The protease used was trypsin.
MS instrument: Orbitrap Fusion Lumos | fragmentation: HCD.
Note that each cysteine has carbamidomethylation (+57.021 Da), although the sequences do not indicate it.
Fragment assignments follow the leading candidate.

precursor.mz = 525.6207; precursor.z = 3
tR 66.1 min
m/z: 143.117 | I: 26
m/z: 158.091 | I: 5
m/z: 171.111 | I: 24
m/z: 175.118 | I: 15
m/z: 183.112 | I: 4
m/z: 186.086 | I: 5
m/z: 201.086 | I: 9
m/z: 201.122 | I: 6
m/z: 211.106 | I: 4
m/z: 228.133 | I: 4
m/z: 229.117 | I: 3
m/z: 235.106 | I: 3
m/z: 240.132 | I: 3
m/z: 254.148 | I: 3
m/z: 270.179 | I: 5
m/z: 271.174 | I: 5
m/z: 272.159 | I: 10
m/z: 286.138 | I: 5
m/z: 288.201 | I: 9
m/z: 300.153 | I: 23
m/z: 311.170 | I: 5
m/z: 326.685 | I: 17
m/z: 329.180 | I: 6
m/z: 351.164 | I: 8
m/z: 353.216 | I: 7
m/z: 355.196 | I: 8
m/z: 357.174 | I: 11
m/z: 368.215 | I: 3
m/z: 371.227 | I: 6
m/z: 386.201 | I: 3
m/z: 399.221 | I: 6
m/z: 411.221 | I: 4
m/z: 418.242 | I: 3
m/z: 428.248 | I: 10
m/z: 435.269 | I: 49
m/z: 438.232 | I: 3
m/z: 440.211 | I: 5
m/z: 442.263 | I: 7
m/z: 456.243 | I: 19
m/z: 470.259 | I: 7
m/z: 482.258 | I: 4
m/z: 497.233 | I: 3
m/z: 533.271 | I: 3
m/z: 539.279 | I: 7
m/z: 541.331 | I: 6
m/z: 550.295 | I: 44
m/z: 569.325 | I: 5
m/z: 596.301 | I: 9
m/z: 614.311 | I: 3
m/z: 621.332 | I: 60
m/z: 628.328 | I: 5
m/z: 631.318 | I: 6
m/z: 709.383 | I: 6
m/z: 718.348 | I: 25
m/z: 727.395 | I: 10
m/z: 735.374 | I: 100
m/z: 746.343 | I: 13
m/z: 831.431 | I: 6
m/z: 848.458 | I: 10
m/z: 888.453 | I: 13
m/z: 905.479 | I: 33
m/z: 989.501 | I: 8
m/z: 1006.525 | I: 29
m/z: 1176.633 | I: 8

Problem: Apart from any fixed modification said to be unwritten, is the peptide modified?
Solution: None.

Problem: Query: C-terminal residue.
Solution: Arginine, i.e. R.

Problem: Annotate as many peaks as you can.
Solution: 143.117 is a2 | 158.091 is y1-NH3 | 171.111 is b2 | 175.118 is y1 | 186.086 is internal-NA | 201.086 is internal-AE | 201.122 is internal-EV-CO | 211.106 is internal-EV-H2O | 228.133 is internal-LN | 229.117 is internal-EV | 270.179 is internal-VGI | 271.174 is y2-NH3 | 272.159 is a3 | 286.138 is internal-EVG | 288.201 is y2 | 300.153 is b3 | 311.170 is y5²⁺ | 329.180 is internal-GITG | 357.174 is internal-AEVG | 371.227 is a4 | 386.201 is internal-TGLN | 399.221 is b4 | 418.242 is y3-NH3 | 428.248 is a5 | 435.269 is y3 | 438.232 is b5-H2O | 456.243 is b5 | 533.271 is y4-NH3 | 541.331 is a6 | 550.295 is y4 | 569.325 is b6 | 621.332 is y5 | 709.383 is b8-H2O | 718.348 is y6-NH3 | 727.395 is b8 | 735.374 is y6 | 831.431 is y7-NH3 | 848.458 is y7 | 888.453 is y8-NH3 | 905.479 is y8 | 989.501 is y9-NH3 | 1006.525 is y9 | 1176.633 is y11

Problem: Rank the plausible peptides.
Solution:
- VAEVGITGLNADFLR - 0.99

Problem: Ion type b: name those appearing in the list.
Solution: b2, b3, b4, b5, b6 and b8.

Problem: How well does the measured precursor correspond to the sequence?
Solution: The m/z calculates to 525.6227, so the error is -3.9 ppm.

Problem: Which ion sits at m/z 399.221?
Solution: The m/z 399.221 peak is b4, meaning the first 4 residues (VAEV), charge 1+.

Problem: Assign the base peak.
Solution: At m/z 735.374 the ion is y6, which denotes the last 6 residues (NADFLR), charge 1+.